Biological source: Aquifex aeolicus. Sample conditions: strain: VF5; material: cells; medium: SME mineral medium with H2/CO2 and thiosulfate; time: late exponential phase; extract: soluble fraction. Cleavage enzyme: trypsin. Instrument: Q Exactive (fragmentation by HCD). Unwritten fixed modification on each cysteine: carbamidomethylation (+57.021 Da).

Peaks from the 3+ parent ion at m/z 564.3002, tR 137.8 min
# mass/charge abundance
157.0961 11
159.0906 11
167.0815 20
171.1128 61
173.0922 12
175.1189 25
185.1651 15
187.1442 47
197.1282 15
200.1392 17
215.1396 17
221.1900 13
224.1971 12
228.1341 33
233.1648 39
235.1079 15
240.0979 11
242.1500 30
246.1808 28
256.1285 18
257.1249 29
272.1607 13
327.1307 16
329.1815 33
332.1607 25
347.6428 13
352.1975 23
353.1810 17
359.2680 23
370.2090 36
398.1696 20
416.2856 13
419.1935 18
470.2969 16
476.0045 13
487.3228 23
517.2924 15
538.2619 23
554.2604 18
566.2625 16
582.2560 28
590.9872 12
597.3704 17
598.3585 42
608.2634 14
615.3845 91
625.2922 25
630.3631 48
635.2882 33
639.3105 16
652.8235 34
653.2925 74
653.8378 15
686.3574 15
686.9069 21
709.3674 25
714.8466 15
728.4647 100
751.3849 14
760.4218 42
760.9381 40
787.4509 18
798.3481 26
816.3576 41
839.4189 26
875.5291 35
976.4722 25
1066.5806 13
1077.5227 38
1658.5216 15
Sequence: SPAYYAYFIQQIVK
Estimated probability: 99%
Not ruled out: none
Mods: none | Molecular formula: C83H119N17O21 | Share of listed intensity explained: 43% | Backbone bonds with an ion: 10 of 13 | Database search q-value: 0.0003 | Precursor neutral mass: 1689.879 Da
Fragment assignments:
  157.10 a2
  167.08 b2-H2O
  228.13 a3
  246.18 y2
  256.13 b3
  332.16 internal-PAY
  359.27 y3
  370.21 internal-IQQ
  398.17 internal-AYY
  419.19 b4
  470.30 y4-NH3
  487.32 y4
  554.26 a5
  566.26 internal-PAYYA
  582.26 b5
  598.36 y5-NH3
  615.38 y5
  635.29 b6-H2O
  653.29 b6
  728.46 y6
  798.35 b7-H2O
  816.36 b7
  875.53 y7